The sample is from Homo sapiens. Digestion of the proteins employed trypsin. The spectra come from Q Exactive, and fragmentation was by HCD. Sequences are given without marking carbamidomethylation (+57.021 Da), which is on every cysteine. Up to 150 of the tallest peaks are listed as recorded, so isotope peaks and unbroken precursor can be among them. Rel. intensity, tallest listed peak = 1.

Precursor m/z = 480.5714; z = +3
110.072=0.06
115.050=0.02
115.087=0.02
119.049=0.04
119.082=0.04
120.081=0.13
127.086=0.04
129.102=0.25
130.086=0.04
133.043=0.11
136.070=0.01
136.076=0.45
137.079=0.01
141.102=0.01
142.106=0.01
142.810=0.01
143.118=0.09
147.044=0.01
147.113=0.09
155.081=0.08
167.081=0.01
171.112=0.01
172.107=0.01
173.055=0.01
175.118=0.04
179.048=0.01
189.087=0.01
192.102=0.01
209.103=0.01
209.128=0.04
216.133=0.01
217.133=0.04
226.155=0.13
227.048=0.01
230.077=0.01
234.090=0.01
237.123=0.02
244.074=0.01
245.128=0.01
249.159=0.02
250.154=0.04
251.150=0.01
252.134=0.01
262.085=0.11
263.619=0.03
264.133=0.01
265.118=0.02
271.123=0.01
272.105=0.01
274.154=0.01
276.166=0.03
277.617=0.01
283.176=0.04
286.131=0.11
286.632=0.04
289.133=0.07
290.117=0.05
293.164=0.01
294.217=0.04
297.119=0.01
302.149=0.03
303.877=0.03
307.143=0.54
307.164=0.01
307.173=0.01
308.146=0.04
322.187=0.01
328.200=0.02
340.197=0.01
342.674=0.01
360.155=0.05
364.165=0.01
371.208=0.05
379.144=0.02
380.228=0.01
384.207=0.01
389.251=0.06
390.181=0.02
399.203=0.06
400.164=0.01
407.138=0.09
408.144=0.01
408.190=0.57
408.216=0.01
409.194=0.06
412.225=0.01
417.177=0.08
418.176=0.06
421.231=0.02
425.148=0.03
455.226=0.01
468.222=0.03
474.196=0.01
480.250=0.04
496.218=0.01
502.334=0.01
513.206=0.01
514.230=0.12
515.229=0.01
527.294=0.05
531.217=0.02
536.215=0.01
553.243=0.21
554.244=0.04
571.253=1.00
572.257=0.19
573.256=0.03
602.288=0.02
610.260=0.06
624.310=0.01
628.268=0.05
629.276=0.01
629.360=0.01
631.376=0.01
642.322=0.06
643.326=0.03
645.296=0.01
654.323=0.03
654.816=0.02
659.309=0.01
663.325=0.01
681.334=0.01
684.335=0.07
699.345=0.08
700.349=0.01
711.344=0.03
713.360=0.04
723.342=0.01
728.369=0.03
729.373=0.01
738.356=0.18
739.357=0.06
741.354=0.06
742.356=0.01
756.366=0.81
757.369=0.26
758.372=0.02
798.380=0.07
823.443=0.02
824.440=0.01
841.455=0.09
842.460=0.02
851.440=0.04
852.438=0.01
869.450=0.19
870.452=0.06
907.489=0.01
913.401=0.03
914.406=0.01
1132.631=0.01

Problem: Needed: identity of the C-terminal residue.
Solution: It is lysine (K).

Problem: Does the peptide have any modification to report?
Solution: Nope.

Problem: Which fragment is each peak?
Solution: 147.11 y(1)+, 307.14 y(2)+, 408.19 y(3)+, 571.25 y(4)+, 286.13 y(4)++, 684.34 y(5)+, 342.67 y(5)++, 741.35 y(6)+, 798.38 y(7)+, 913.40 y(8)+, 226.16 b(2)+, 283.18 b(3)+, 380.23 b(4)+, 527.29 b(5)+, 642.32 b(6)+, 699.35 b(7)+, 756.37 b(8)+, 869.45 b(9)+, 129.10 y(1)-H2O+, 130.09 y(1)-NH3+, 289.13 y(2)-H2O+, 290.12 y(2)-NH3+, 390.18 y(3)-H2O+, 553.24 y(4)-H2O+, 277.62 y(4)-NH3++, 723.34 y(6)-H2O+, 209.13 b(2)-NH3+, 624.31 b(6)-H2O+, 681.33 b(7)-H2O+, 738.36 b(8)-H2O+, 851.44 b(9)-H2O+, 728.37 a(8)+, 841.46 a(9)+, 115.05 int(GG), 127.09 int(PG-CO), 143.12 int(GI-CO), 155.08 int(PG), 171.11 int(GI), 173.06 int(DG), 217.13 int(PF-CO), 230.08 int(DGG), 234.09 int(TC-CO), 237.12 int(YT-CO), 244.07 int(TC-H2O), 245.13 int(PF), 252.13 int(PGP), 262.09 int(TC), 265.12 int(YT), 302.15 int(GPF), 360.16 int(PFD), 399.20 int(PGPF), 407.14 int(YTC-H2O), 417.18 int(GPFD), 425.15 int(YTC), 474.20 int(PFDGG), 514.23 int(PGPFD), 120.08 imm F, 133.04 imm C(cam), 136.08 imm Y, 137.08 imm Y isotope, 286.63 y(4)++ isotope, 308.15 y(2)+ isotope, 408.14 int(YTC-H2O) isotope, 409.19 y(3)+ isotope, 515.23 int(PGPFD) isotope, 554.24 y(4)-H2O+ isotope, 572.26 y(4)+ isotope, 573.26 y(4)+ 2nd isotope, 643.33 b(6)+ isotope, 700.35 b(7)+ isotope, 729.37 a(8)+ isotope, 739.36 b(8)-H2O+ isotope, 742.36 y(6)+ isotope, 757.37 b(8)+ isotope, 758.37 b(8)+ 2nd isotope, 842.46 a(9)+ isotope, 852.44 b(9)-H2O+ isotope, 870.45 b(9)+ isotope, 914.41 y(8)+ isotope

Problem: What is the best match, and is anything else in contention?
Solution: KPGPFDGGIYTCK - 99%

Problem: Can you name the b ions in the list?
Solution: b2, b3, b4, b5, b6, b7, b8 and b9.

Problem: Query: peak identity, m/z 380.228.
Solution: That's b(4)+ at m/z 380.228, in other words the first 4 residues (KPGP), charge 1+.

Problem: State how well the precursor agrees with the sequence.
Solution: Calculated m/z: 480.5711; error: +0.6 ppm.